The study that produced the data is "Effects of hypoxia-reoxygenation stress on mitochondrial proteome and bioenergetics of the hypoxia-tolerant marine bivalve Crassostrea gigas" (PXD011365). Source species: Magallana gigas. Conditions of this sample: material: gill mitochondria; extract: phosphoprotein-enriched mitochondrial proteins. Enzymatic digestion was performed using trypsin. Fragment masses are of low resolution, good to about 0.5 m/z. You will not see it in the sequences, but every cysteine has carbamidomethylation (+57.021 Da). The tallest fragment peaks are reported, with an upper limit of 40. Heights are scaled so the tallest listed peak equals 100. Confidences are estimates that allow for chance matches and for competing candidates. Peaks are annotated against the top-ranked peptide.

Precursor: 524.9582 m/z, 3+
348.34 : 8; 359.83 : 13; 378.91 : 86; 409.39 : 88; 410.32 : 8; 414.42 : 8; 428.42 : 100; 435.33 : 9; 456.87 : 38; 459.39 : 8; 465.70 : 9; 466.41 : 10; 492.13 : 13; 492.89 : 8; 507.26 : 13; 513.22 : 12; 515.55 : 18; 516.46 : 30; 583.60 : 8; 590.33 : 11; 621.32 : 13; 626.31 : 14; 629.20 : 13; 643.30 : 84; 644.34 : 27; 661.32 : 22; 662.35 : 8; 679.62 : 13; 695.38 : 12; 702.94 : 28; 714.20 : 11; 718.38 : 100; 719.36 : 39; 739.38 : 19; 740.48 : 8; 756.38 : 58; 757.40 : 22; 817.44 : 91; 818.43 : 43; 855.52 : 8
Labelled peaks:
  718.38 y7
  428.42 b8(2+)
  817.44 y8
  409.39 y8(2+)
  378.91 b7(2+)
  643.30 b6
  756.38 b7
  818.43 y8 M+1
  719.36 y7 M+1
  456.87 b9(2+)
  661.32 y6
  757.40 b7 M+1
  739.38 b7-NH3
  626.31 b6-NH3
  359.83 y7(2+)
  679.62 y13(2+)
  492.13 b10(2+)
  513.22 b5-NH3
  590.33 y5
  714.20 b14(2+)
  465.70 y9(2+)
  740.48 b7-NH3 M+1
  662.35 y6 M+1
  855.52 b8
Putative IDs:
1) TNISNIIVGANSLEK (confidence 90%)
PTMs: none; Elemental formula: C67H117N19O24; Calculated monoisotopic mass: 1571.8519 Da; Precursor mass error: +0.6 ppm; Explained intensity: 81%; Cleavages seen: 7 of 14; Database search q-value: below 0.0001; Neutral mass: 1571.853 Da